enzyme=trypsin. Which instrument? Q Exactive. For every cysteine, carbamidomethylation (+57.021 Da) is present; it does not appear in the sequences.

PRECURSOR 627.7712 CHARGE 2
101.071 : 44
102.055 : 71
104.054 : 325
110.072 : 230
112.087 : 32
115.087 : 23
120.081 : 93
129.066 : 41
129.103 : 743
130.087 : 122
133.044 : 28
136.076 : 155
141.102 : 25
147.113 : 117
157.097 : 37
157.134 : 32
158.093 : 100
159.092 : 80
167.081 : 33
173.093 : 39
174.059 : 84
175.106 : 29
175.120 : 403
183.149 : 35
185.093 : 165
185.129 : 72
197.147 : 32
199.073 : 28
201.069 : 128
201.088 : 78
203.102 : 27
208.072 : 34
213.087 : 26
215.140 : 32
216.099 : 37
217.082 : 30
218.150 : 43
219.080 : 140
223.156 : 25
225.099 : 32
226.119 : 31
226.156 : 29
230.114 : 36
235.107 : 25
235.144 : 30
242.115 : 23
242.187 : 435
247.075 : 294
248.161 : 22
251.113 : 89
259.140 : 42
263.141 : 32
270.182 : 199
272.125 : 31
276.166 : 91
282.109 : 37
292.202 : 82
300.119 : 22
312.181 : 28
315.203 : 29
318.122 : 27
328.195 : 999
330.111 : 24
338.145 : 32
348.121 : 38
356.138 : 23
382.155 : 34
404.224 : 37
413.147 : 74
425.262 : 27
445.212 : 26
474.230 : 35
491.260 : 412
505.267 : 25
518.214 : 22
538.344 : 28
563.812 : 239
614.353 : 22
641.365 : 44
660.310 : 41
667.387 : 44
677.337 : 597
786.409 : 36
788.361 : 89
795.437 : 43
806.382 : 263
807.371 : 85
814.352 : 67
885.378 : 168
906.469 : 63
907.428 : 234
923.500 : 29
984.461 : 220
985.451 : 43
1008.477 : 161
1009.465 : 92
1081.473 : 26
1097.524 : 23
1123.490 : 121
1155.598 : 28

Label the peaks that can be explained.
101.07 (immonium Q) | 104.05 (immonium M) | 112.09 (immonium R-NH3) | 158.09 (y1-NH3) | 159.09 (immonium W) | 175.12 (y1) | 219.08 (a2) | 247.08 (b2) | 259.14 (y2-NH3) | 276.17 (y2) | 330.11 (b3-H2O) | 348.12 (b3) | 404.22 (y3) | 445.21 (y7-H2O²⁺) | 474.23 (y4-NH3) | 491.26 (y4) | 660.31 (y5-NH3) | 677.34 (y5) | 788.36 (y6-H2O) | 806.38 (y6) | 907.43 (y7) | 1008.48 (y8) | 1123.49 (y9)

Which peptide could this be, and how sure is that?
MDTTQ[Deamidated]WSQTR - high, 99%

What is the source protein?
Elongation factor 1-alpha (tef-1, Q01372), residues 156 to 165.

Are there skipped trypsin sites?
Count: 0.